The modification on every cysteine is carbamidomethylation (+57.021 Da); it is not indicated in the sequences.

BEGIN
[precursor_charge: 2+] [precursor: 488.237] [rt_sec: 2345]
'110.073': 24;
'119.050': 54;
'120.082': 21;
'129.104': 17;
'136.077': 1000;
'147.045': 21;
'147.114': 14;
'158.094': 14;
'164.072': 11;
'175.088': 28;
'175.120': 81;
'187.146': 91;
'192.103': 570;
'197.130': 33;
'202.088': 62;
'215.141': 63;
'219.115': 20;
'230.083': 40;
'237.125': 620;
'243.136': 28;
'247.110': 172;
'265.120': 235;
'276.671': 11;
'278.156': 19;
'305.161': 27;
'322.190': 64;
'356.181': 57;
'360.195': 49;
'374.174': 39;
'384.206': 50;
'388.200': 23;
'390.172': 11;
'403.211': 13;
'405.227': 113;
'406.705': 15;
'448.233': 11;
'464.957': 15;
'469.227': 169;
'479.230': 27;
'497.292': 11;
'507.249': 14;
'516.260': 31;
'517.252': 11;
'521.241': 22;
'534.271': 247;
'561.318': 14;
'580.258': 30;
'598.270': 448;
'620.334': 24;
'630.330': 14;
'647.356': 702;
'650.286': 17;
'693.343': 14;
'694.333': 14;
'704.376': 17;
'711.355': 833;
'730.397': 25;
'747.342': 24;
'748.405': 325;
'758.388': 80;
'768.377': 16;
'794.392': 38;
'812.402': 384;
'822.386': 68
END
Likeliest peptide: YTLEM(+15.99)FR
Confidence in the match: 99%
Alternatives: none found
Mods: oxidation on M5
Formula: C44H66N10O13S
Matched intensity: 81%
Backbone bonds with an ion: 6 of 6
Protein's organism: Homo sapiens
Ions assigned:
| m/z | ion |
|---|---|
| 120.08 | imm. F |
| 136.08 | imm. Y |
| 158.09 | y1-17 |
| 175.12 | y1 |
| 187.15 | TL-28 internal |
| 197.13 | TL-18 internal |
| 215.14 | TL internal |
| 237.13 | a2 |
| 243.14 | LE internal |
| 247.11 | b2-18 |
| 265.12 | b2 |
| 305.16 | y2-17 |
| 322.19 | y2 |
| 356.18 | y5^2 |
| 360.20 | b3-18 |
| 390.17 | LEM(+15.99) internal |
| 405.23 | y3-64 |
| 406.71 | y6^2 |
| 469.23 | y3 |
| 479.23 | prec-18^2 |
| 507.25 | b4 |
| 534.27 | y4-64 |
| 580.26 | y4-18 |
| 598.27 | y4 |
| 647.36 | y5-64 |
| 693.34 | y5-18 |
| 694.33 | y5-17 |
| 711.36 | y5 |
| 748.41 | y6-64 |
| 794.39 | y6-18 |
| 812.40 | y6 |

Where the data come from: The sample is from Homo sapiens. Proteolysis was carried out with trypsin. Fragmentation by HCD.